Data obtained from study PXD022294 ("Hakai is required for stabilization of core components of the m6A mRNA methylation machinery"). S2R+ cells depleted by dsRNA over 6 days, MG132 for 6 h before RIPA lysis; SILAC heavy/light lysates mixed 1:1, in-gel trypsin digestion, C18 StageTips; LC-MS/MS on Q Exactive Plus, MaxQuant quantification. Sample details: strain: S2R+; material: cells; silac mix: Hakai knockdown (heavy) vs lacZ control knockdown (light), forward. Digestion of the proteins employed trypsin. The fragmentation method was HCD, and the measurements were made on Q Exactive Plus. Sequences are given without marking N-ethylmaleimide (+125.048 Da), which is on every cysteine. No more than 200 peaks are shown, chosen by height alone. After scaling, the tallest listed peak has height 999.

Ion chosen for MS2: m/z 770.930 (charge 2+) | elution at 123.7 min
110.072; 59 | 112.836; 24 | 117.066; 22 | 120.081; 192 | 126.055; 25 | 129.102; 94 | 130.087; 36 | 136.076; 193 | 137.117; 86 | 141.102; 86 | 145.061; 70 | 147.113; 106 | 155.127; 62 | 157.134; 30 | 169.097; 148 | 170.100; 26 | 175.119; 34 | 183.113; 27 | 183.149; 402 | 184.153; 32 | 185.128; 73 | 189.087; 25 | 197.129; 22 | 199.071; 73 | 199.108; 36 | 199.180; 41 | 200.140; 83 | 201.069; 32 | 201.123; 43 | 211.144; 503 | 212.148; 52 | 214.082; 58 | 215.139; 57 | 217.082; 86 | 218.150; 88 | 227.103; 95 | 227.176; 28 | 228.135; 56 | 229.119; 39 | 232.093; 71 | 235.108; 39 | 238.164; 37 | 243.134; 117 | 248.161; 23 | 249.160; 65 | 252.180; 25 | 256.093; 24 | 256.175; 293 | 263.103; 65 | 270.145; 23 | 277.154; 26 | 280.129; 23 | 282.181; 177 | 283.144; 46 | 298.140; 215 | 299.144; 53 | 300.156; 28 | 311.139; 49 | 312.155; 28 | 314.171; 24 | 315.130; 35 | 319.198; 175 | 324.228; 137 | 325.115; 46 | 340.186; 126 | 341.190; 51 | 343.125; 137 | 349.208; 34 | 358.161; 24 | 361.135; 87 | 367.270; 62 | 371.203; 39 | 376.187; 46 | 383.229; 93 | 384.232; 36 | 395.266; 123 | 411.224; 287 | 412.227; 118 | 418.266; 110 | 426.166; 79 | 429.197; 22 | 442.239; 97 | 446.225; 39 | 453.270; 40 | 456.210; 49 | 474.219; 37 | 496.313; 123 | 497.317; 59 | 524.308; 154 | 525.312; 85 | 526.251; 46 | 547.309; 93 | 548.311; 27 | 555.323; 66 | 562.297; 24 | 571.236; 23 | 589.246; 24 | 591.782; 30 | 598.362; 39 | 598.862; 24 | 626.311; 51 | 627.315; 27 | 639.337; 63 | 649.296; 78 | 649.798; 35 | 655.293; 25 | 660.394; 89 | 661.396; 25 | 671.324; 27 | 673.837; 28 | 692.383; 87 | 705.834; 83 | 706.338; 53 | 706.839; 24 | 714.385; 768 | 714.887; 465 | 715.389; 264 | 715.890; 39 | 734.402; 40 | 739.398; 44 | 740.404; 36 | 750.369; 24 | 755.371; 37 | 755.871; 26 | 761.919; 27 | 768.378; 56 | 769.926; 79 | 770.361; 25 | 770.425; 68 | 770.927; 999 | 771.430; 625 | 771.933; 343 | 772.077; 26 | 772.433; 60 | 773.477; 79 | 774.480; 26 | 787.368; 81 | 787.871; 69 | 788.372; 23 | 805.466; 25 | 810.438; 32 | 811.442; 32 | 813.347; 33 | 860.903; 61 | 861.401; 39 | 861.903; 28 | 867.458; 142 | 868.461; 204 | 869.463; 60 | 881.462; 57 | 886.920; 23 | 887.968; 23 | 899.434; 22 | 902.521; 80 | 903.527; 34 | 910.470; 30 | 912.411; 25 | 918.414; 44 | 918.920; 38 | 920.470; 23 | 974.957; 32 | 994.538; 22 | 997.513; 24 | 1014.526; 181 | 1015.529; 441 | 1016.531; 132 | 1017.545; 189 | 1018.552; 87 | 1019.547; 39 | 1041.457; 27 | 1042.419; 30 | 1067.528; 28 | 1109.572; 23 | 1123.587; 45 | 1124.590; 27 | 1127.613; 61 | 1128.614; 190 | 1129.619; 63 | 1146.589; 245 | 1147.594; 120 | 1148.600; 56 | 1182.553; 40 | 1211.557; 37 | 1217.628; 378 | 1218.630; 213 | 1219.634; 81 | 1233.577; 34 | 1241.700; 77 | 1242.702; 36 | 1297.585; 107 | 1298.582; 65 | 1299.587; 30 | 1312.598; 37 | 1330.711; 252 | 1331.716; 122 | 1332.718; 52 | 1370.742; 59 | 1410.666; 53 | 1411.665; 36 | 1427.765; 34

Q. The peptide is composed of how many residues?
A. It contains 14 residues.

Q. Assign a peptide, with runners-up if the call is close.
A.
* LPLAEDELLEVTAK (99%)

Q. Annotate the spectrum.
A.
* 129.102 = y(1)-H2O
* 130.087 = y(1)-NH3
* 147.113 = y(1)
* 183.149 = a(2)
* 184.153 = a(2) 13C
* 200.140 = y(2)-H2O
* 201.123 = y(2)-NH3
* 211.144 = b(2)
* 212.148 = b(2) 13C
* 218.150 = y(2)
* 282.181 = int. PLA
* 314.171 = int. LAE
* 319.198 = y(3)
* 324.228 = b(3)
* 358.161 = int. DEL
* 367.270 = a(4)
* 395.266 = b(4)
* 418.266 = y(4)
* 429.197 = int. LAED
* 496.313 = a(5)
* 497.317 = a(5) 13C
* 524.308 = b(5)
* 525.312 = b(5) 13C
* 526.251 = int. PLAED
* 547.309 = y(5)
* 548.311 = y(5) 13C
* 639.337 = b(6)
* 655.293 = int. PLAEDE
* 660.394 = y(6)
* 661.396 = y(6) 13C
* 714.385 = y(13) 2+
* 714.887 = y(13) 2+ 13C
* 715.389 = y(13) 2+ 13C2
* 715.890 = y(13) 2+ 13C3
* 750.369 = b(7)-H2O
* 761.919 = p-H2O 2+
* 768.378 = b(7)
* 770.927 = p 2+
* 771.430 = p 2+ 13C
* 771.933 = p 2+ 13C2
* 772.433 = p 2+ 13C3
* 773.477 = y(7)
* 774.480 = y(7) 13C
* 881.462 = b(8)
* 902.521 = y(8)
* 903.527 = y(8) 13C
* 994.538 = b(9)
* 1017.545 = y(9)
* 1018.552 = y(9) 13C
* 1019.547 = y(9) 13C2
* 1123.587 = b(10)
* 1124.590 = b(10) 13C
* 1146.589 = y(10)
* 1147.594 = y(10) 13C
* 1148.600 = y(10) 13C2
* 1217.628 = y(11)
* 1218.630 = y(11) 13C
* 1219.634 = y(11) 13C2
* 1330.711 = y(12)
* 1331.716 = y(12) 13C
* 1332.718 = y(12) 13C2
* 1427.765 = y(13)
Probable second peptide in the scan: APELIFGAINYTTK/2 at m/z 769.42, with b(2) 169.097, y(2) 248.161, b(3) 298.140, y(3) 349.208, b(4) 411.224, y(5) 626.311, y(6) 739.398, y(7) 810.438, y(8) 867.458, y(9) 1014.526, y(10) 1127.613